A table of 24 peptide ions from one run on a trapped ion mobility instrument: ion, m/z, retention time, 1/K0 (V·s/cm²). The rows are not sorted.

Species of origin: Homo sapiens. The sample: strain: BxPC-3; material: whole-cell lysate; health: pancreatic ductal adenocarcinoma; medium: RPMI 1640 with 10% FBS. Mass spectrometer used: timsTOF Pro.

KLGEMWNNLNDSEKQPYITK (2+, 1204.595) RT 31.5 min; 1/K0 = 1.246
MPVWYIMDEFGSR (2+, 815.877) RT 52.8 min; 1/K0 = 1.051
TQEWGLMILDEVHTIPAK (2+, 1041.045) RT 49.5 min; 1/K0 = 1.305
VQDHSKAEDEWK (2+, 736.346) RT 12.3 min; 1/K0 = 0.980
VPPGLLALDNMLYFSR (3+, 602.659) RT 58.6 min; 1/K0 = 0.854
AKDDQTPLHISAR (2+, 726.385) RT 17.7 min; 1/K0 = 0.996
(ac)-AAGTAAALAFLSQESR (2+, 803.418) RT 54.9 min; 1/K0 = 1.147
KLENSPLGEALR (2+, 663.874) RT 26.2 min; 1/K0 = 0.952
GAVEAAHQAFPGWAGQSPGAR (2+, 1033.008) RT 30.3 min; 1/K0 = 1.192
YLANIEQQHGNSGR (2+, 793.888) RT 17.4 min; 1/K0 = 1.050
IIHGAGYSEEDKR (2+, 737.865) RT 12.5 min; 1/K0 = 1.069
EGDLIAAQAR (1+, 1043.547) RT 21.7 min; 1/K0 = 1.147
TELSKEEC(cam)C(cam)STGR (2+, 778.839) RT 13.0 min; 1/K0 = 1.028
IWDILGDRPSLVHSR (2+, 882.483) RT 36.9 min; 1/K0 = 1.164
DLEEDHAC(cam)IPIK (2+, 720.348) RT 28.1 min; 1/K0 = 0.991
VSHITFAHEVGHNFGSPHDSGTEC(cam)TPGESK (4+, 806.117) RT 22.6 min; 1/K0 = 0.962
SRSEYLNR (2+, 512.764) RT 7.6 min; 1/K0 = 0.846
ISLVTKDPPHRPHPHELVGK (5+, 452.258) RT 18.7 min; 1/K0 = 0.808
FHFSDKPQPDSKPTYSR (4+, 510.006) RT 19.0 min; 1/K0 = 0.848
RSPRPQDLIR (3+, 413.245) RT 18.7 min; 1/K0 = 0.781
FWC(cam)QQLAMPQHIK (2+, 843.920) RT 33.3 min; 1/K0 = 1.102
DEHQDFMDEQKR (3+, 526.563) RT 16.3 min; 1/K0 = 0.799
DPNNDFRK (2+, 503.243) RT 11.7 min; 1/K0 = 0.823
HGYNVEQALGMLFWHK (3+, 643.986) RT 48.5 min; 1/K0 = 0.927